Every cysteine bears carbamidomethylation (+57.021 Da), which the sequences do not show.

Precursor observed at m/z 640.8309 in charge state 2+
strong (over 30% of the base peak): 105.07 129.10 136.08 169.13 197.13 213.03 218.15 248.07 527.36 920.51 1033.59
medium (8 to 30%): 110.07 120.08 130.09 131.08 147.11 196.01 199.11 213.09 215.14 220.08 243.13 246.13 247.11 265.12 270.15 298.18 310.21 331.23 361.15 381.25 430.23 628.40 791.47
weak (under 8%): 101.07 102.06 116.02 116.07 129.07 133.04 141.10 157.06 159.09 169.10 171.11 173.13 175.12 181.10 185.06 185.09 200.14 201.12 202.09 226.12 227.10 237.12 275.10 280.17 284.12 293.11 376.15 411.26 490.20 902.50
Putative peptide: SCIEYTPVLAK (0.99)
Modifications: only the fixed ones
Elemental formula: C57H93N13O18S
Monoisotopic mass: 1279.6482 Da
Precursor error: -0.8 ppm
Backbone bonds with an ion: 8 of 10
Neutral mass: 1279.647 Da
Annotation: 147.11: y1, 218.15: y2, 331.23: y3, 527.36: y5, 628.40: y6, 791.47: y7, 920.51: y8, 1033.59: y9, 248.07: b2, 361.15: b3, 490.20: b4, 129.10: y1-H2O, 130.09: y1-NH3, 200.14: y2-H2O, 201.12: y2-NH3, 902.50: y8-H2O, 220.08: a2, 169.13: int(PV-CO), 171.11: int(TP-CO), 181.10: int(TP-H2O), 197.13: int(PV), 199.11: int(TP), 215.14: int(IE-CO), 237.12: int(YT-CO), 243.13: int(IE), 247.11: int(YT-H2O), 265.12: int(YT), 275.10: int(EY-H2O), 280.17: int(TPV-H2O), 293.11: int(EY), 298.18: int(TPV), 310.21: int(PVL), 381.25: int(PVLA), 411.26: int(TPVL), 102.06: immonium E, 133.04: immonium C(cam), 136.08: immonium Y

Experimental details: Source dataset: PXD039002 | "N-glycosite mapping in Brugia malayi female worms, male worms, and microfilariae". The sample material stems from Brugia malayi. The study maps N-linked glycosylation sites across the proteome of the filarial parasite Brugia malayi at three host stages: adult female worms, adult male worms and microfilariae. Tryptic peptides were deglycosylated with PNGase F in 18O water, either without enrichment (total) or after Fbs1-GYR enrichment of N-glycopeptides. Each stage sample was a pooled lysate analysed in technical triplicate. Sample conditions: material: microfilariae; time: microfilariae; treatment: PNGase F deglycosylation in 18O water; extract: total tryptic peptides (no enrichment). Peptides were produced with trypsin as the protease. Acquisition details: instrument Q Exactive, fragmentation HCD.